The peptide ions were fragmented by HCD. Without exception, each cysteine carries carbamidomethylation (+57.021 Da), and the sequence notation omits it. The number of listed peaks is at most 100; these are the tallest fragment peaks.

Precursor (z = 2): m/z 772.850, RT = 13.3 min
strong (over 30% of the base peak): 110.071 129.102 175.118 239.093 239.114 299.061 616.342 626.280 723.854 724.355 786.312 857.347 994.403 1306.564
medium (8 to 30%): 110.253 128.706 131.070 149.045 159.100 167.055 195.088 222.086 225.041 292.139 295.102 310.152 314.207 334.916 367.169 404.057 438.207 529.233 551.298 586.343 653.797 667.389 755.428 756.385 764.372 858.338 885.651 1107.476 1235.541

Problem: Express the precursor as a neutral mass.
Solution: Result 1543.685 Da; calc: (m/z − 1.00728) × 2.

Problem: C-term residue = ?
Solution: Arginine, written R.

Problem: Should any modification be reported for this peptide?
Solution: Modifications to report: none.

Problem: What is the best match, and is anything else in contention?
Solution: THAGALHACPHCGR, 0.99

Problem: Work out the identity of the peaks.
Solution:
110.071 imm. H
175.118 y1+
239.114 b2+
292.139 b3-H2O+
310.152 b3+
367.169 b4+
438.207 b5+
529.233 y4+
551.298 b6+
626.280 y5+
653.797 y12++
786.312 y6+
857.347 y7+
994.403 y8+
1107.476 y9+
1235.541 y11+
1306.564 y12+

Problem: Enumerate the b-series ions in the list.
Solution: b2, b3, b4, b5 and b6.

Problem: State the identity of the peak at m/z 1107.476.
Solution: The identity of the m/z 1107.476 peak is y9+: the last 9 residues (LHACPHCGR), charge 1+.

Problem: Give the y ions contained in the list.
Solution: y1, y4, y5, y6, y7, y8, y9, y11 and y12.